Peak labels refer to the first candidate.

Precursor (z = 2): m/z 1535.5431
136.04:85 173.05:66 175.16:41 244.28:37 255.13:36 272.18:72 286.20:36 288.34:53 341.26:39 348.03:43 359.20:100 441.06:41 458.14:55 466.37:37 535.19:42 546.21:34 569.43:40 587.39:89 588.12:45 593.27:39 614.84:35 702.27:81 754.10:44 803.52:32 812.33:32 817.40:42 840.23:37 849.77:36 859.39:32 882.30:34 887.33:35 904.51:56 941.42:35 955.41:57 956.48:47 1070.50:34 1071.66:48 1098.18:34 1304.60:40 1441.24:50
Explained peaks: -
Putative peptide: no confident match
Precursor neutral mass: 3069.072 Da

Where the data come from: The sample was prepared from Mus musculus. Spectra from Orbitrap Fusion Lumos. Fragment m/z values are accurate only to about 0.5.